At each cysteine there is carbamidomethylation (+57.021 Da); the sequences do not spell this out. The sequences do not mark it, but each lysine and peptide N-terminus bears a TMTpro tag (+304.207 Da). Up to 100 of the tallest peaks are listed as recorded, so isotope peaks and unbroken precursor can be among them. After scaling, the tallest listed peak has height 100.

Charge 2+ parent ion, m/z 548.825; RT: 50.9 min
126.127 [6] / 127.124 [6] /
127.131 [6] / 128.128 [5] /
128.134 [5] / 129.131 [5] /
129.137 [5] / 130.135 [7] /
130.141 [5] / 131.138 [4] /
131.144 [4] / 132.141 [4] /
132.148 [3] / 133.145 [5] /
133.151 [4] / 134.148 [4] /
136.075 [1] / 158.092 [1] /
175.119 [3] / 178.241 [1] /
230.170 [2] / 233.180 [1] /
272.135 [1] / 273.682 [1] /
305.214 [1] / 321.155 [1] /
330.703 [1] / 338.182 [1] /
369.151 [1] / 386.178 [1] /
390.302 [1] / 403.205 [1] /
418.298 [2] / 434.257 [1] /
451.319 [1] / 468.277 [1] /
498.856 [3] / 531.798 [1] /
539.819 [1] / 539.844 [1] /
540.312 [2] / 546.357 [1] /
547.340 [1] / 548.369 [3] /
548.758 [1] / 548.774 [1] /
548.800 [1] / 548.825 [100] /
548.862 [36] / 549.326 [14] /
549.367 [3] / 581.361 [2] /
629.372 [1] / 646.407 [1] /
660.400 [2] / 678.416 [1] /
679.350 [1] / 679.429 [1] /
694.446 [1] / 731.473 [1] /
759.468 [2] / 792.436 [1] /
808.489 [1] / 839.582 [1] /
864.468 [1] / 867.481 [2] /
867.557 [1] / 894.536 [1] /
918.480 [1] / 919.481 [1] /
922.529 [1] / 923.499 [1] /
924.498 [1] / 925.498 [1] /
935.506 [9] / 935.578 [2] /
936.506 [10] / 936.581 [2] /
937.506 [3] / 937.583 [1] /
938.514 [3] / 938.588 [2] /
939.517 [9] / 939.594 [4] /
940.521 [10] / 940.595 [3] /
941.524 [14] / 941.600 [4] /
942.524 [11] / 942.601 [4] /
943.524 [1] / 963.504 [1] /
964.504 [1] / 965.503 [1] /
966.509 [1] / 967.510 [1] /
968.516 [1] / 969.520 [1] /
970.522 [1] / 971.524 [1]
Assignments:
- y1, 175.12
- y4, 403.21
- y6, 679.35
- b1, 418.30
- b2, 581.36
- b3, 694.45
- b5, 808.49
- b6, 922.53
- y1-NH3, 158.09
- y2-NH3, 272.14
- y4-NH3, 386.18
- a1, 390.30
- a6, 894.54
- precursor-H2O^2+, 539.82
- precursor-NH3^2+, 540.31
- precursor^2+, 548.83
- immonium Y, 136.08
- tag ion, 305.21
- tag reporter, 126.13
- tag reporter, 127.12
- tag reporter, 127.13
- tag reporter, 128.13
- tag reporter, 128.13
- tag reporter, 129.13
- tag reporter, 129.14
- tag reporter, 130.14
- tag reporter, 130.14
- tag reporter, 131.14
- tag reporter, 131.14
- tag reporter, 132.14
- tag reporter, 132.15
- tag reporter, 133.15
- tag reporter, 133.15
- tag reporter, 134.15
- precursor^2+ iso1, 549.33
Candidate: LYLGGNR, probability 0.90
Theoretical neutral mass: 1095.6361 Da; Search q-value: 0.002; Taxon: Homo sapiens; Neutral mass: 1095.635 Da; Order taken from the database: none

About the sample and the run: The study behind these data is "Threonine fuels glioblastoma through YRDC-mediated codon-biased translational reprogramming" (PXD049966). The material is from Homo sapiens. Protease for the digest: trypsin. Mass spectrometer Orbitrap Fusion Lumos, fragmentation HCD.